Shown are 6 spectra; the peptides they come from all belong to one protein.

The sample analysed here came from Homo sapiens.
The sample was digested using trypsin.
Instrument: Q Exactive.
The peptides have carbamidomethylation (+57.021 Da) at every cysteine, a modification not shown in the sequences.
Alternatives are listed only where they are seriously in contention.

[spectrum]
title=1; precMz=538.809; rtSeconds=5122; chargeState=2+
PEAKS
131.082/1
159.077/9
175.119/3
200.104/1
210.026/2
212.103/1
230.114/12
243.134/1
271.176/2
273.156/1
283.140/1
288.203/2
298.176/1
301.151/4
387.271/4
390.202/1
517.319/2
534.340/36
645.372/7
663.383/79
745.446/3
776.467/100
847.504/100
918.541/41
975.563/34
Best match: TGAALEFVLR
Probability: 99%
Matched peaks: y1 at 175.119, y2 at 288.203, y3 at 387.271, y4 at 534.340, y5 at 663.383, y6 at 776.467, y7 at 847.504, y8 at 918.541, y9 at 975.563, b2 at 159.077, b3 at 230.114, b4 at 301.151, y2-NH3 at 271.176, y4-NH3 at 517.319, y5-H2O at 645.372, b3-H2O at 212.103, b4-H2O at 283.140, a2 at 131.082, a4 at 273.156, int(GAA) at 200.104, int(LE) at 243.134, int(LEF) at 390.202

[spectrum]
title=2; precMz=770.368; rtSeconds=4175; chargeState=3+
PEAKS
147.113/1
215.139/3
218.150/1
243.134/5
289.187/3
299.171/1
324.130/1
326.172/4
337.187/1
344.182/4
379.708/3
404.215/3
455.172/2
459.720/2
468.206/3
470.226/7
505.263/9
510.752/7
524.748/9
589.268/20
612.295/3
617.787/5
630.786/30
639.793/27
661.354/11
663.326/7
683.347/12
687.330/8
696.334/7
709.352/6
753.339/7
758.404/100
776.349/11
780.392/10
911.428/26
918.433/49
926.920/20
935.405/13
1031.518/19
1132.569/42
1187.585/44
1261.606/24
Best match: LETLHDAMHETLCPGVTDAAK
Probability: 99%
Matched peaks: y1 at 147.113, y2 at 218.150, y3 at 289.187, y4 at 404.215, y5 at 505.263, y7 at 661.354, y8 at 758.404, y8^2 at 379.708, y9 at 918.433, y9^2 at 459.720, y10 at 1031.518, y11 at 1132.569, y12 at 1261.606, y17^2 at 926.920, b2 at 243.134, b3 at 344.182, b6 at 709.352, b7 at 780.392, b8 at 911.428, b9^2 at 524.748, b10^2 at 589.268, b11^2 at 639.793, b12^2 at 696.334, b13^2 at 776.349, b3-H2O at 326.172, b11-H2O^2 at 630.786, b12-H2O^2 at 687.330, a2 at 215.139, int(HDA) at 324.130, int(HDAM) at 455.172, int(PGVTD) at 470.226

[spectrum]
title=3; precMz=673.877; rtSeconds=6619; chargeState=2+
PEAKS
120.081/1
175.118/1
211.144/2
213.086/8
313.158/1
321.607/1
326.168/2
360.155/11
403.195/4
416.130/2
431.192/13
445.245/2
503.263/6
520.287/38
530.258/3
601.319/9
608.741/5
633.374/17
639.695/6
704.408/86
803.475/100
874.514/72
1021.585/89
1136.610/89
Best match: IPDFAVAIPTFR
Probability: 99%
Matched peaks: y1 at 175.118, y4 at 520.287, y5 at 633.374, y6 at 704.408, y7 at 803.475, y8 at 874.514, y9 at 1021.585, y10 at 1136.610, b2 at 211.144, b3 at 326.168, y4-NH3 at 503.263, int(PD) at 213.086, int(PDF) at 360.155, int(PDFA) at 431.192, int(PDFAV) at 530.258, imm F at 120.081

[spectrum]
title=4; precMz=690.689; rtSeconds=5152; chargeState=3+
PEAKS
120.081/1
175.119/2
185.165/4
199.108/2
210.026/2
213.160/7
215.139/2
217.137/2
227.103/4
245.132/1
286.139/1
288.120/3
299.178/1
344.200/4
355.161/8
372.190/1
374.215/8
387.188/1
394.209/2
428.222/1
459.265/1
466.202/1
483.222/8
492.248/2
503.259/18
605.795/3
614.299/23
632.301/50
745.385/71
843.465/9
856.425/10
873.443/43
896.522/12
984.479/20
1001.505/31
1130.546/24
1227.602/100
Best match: VLMLTGEVPEQQLEEAQR
Probability: 99%
Matched peaks: y1 at 175.119, y3 at 374.215, y4 at 503.259, y5 at 632.301, y6 at 745.385, y7 at 873.443, y8 at 1001.505, y9 at 1130.546, y10 at 1227.602, y10^2 at 614.299, b2 at 213.160, b3 at 344.200, b8 at 843.465, y7-NH3 at 856.425, y7-H2O^2 at 428.222, y8-NH3 at 984.479, y8-H2O^2 at 492.248, y10-NH3^2 at 605.795, a2 at 185.165, int(PE-CO) at 199.108, int(LT) at 215.139, int(LM-CO) at 217.137, int(PE) at 227.103, int(LM) at 245.132, int(GEV) at 286.139, int(TGE) at 288.120, int(PEQ) at 355.161, int(TGEV) at 387.188, int(LMLT) at 459.265, int(PEQQ) at 483.222

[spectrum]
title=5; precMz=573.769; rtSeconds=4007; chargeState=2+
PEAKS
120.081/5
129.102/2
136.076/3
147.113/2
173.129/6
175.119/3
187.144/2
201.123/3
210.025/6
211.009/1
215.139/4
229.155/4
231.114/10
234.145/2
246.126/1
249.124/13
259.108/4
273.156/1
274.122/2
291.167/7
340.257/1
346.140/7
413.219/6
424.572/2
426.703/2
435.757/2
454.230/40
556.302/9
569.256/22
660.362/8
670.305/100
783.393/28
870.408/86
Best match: EFSLTDYGSK
Probability: 99%
Matched peaks: y1 at 147.113, y2 at 234.145, y3 at 291.167, y4 at 454.230, y5 at 569.256, y6 at 670.305, y7 at 783.393, y1-H2O at 129.102, y3-H2O at 273.156, b2-H2O at 259.108, b3-H2O at 346.140, a2 at 249.124, int(SL-CO) at 173.129, int(LT-CO) at 187.144, int(SL) at 201.123, int(LT) at 215.139, imm F at 120.081, imm Y at 136.076

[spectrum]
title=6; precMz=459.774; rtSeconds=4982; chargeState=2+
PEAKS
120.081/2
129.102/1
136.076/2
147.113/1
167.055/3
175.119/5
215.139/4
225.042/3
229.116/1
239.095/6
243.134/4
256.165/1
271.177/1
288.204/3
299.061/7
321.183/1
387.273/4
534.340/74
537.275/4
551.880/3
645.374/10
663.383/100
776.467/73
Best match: AALEFVLR
Probability: 99%
Matched peaks: y1 at 175.119, y2 at 288.204, y3 at 387.273, y4 at 534.340, y5 at 663.383, y6 at 776.467, b3 at 256.165, y2-NH3 at 271.177, y5-H2O at 645.374, int(LE-CO) at 215.139, int(LE) at 243.134, imm F at 120.081

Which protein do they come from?
Collagen alpha-3(VI) chain (COL6A3, P12111).